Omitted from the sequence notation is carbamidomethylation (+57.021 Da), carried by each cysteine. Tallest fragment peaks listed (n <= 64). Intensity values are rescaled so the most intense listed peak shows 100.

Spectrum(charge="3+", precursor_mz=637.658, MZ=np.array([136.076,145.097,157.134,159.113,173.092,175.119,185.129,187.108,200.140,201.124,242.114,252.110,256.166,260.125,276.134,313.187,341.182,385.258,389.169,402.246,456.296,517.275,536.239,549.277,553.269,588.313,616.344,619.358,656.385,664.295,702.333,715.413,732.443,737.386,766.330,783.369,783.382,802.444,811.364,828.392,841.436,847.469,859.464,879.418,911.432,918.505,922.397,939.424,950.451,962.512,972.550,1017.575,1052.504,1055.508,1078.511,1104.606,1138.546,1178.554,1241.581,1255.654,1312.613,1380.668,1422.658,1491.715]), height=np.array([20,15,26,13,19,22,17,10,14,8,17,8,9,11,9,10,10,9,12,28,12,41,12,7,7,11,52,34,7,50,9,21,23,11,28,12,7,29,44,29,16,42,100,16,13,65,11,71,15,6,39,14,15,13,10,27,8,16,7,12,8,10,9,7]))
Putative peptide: NHHFQFQLGSVVDINR - 99%
Molecular formula: C85H127N27O24
Bonds covered: 13 of 15
Neutral mass: 1909.952 Da
Marked peaks: {"159.113": "internal SV-CO", "175.119": "y1", "187.108": "internal SV", "252.110": "b2", "276.134": "internal FQ", "389.169": "b3", "402.246": "y3", "517.275": "y4", "536.239": "b4", "616.344": "y5", "664.295": "b5", "715.413": "y6", "783.369": "a6", "802.444": "y7", "811.364": "b6", "859.464": "y8", "911.432": "a7", "922.397": "b7-NH3", "939.424": "b7", "972.550": "y9", "1052.504": "b8", "1178.554": "b10-H2O", "1491.715": "b13-H2O"}

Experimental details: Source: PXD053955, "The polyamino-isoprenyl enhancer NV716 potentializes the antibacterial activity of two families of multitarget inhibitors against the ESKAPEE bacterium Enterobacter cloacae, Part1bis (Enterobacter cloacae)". Organism(s): Enterobacter cloacae. Sample details: strain: ATCC 23355; material: cell lysate; extract: streptavidin enrichment of click-labelled proteins. Digestion of the proteins employed trypsin. Data were collected on Q Exactive Plus. The peak lists were processed by MaxQuant, which moves fragments of known charge to their 1+ m/z.